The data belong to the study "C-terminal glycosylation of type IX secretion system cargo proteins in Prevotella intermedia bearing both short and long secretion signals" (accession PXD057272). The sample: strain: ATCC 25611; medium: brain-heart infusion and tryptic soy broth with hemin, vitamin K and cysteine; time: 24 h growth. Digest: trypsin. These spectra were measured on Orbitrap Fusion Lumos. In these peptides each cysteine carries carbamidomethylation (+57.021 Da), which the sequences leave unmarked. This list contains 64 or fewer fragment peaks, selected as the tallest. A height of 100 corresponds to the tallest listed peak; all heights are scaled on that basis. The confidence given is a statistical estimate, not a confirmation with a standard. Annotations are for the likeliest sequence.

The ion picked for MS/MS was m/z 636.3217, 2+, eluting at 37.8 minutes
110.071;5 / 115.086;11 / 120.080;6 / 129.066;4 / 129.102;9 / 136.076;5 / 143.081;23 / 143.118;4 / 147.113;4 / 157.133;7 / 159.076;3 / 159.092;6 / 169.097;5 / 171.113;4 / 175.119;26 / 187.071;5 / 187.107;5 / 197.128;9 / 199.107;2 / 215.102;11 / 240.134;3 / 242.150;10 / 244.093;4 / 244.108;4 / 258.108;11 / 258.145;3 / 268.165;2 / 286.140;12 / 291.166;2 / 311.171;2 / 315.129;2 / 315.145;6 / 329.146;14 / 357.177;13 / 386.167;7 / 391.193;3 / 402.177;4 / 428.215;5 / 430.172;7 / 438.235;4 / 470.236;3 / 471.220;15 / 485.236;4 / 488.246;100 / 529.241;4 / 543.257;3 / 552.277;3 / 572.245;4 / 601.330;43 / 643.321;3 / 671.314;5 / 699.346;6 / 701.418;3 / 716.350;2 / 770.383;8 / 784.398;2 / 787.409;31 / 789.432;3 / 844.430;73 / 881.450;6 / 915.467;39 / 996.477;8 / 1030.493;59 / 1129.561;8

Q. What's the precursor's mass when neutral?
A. Taking the proton mass 1.00728 off the m/z and then multiplying by 2 gives 1270.629 Da.

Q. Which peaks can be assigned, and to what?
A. 175.119 y1 +R | 391.193 y3 +TD | 488.246 y4 +P | 601.330 y5 +I | 787.409 y6 +W | 844.430 y7 +G | 915.467 y8 +A | 1030.493 y9 +D | 1129.561 y10 +V | 143.081 b2 +AA | 242.150 b3 +V | 357.177 b4 +D | 428.215 b5 +A | 485.236 b6 +G | 671.314 b7 +W | 784.398 b8 +I | 881.450 b9 +P | 470.236 y4-H2O | 471.220 y4-NH3 | 770.383 y6-NH3 | 115.086 a2 | 643.321 a7 | 129.066 int AG | 143.118 int AV-CO | 159.076 int DA-CO | 171.113 int AV | 187.071 int DA | 187.107 int VD-CO | 199.107 int PT | 215.102 int VD | 244.093 int DAG | 244.108 int GW | 286.140 int AVD | 315.145 int AGW | 430.172 int DAGW | 159.092 imm(W)

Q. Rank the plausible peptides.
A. AAVDAGWIPTDR
Reliability: confident

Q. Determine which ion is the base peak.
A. It is y4 at m/z 488.246: the last 4 residues (PTDR), charge 1+.